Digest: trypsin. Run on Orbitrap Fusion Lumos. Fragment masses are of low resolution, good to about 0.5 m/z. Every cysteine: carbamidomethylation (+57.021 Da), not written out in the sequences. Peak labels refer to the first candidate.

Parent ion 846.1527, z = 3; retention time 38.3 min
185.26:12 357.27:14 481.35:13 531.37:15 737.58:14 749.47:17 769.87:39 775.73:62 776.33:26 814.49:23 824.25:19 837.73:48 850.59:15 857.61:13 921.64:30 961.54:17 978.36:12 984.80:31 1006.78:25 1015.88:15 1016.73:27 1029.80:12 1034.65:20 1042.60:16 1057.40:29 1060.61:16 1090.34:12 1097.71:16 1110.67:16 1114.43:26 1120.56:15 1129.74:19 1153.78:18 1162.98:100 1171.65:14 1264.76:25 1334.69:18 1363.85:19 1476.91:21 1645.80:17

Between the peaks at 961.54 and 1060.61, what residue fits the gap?
The spacing of 99.07 matches valine (V), whose residue mass is 99.07.

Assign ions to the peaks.
m/z 357.27: y3+
m/z 850.59: y7+
m/z 1034.65: y9+
m/z 1264.76: y11+
m/z 1363.85: y12+
m/z 1476.91: y13+
m/z 978.36: y17++
m/z 1006.78: y18++
m/z 1057.40: y19++
m/z 1114.43: y20++
m/z 1162.98: y21++
m/z 775.73: y21+++
m/z 961.54: b9+
m/z 481.35: b9++
m/z 1060.61: b10+
m/z 1016.73: y9-H2O+
m/z 1153.78: y21-H2O++
m/z 1042.60: b10-H2O+
m/z 185.26: a2+
m/z 921.64: y8+ or y16++

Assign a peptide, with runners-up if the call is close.
VLPNTGLEHVIVTEIADLHKPLK [confident, 99%]

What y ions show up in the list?
y3, y7, y9, y11, y12, y13, y17, y18, y19, y20 and y21.

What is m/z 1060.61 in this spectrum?
m/z 1060.61 is assigned as b10+, that is, the first 10 residues (VLPNTGLEHV), charge 1+.

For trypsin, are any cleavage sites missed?
No.